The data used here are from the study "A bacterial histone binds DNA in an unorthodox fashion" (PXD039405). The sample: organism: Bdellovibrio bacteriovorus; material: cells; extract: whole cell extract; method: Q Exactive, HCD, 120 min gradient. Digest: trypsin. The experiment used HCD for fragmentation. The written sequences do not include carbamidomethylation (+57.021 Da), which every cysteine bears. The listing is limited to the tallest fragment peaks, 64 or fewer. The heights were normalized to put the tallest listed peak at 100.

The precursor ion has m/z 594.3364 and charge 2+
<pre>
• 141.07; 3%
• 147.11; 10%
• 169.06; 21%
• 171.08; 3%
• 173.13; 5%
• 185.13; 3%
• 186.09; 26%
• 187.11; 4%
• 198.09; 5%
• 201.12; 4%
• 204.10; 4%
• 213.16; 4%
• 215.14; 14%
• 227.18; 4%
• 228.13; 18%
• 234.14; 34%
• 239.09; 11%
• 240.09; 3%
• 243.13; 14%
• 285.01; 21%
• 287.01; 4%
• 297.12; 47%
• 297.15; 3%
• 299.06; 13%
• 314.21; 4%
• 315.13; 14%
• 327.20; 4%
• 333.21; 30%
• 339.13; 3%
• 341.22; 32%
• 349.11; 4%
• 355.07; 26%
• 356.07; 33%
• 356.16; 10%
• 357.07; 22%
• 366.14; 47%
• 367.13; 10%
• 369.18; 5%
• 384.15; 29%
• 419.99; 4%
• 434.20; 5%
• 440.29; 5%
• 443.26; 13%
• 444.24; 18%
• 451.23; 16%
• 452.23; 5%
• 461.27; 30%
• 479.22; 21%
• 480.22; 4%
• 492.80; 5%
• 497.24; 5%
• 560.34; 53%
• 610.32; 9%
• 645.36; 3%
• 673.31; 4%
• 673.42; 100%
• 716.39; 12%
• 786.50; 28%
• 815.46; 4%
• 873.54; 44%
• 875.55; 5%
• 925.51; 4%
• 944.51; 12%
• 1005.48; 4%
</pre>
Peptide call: EGQSILVQVSK
Confidence in the match: 99%
Chemical formula: C51H90N14O18
Error: +2.1 ppm
From protein: Ribonuclease G (B9G79_00465, A0A1Z3N3T9)
Residues: 114-124
Taxon: Bdellovibrio bacteriovorus
Residues whose order the peaks leave open: E1-Q3
Peak annotations: y1 147.11; y2 234.14; y3 333.21; y4 461.27; y5 560.34; y6 673.42; y7 786.50; y8 873.54; b3 315.13; y4-H2O 443.26; y4-NH3 444.24; b2-H2O 169.06; b3-H2O 297.12; b4-H2O 384.15; b5-H2O 497.24; b6-H2O 610.32; internal SI-CO 173.13; internal GQ 186.09; internal VS 187.11; internal SI 201.12; internal LV 213.16; internal IL 227.18; internal VQ 228.13; internal SIL 314.21; internal VQV 327.20; internal LVQ 341.22; internal LVQV 440.29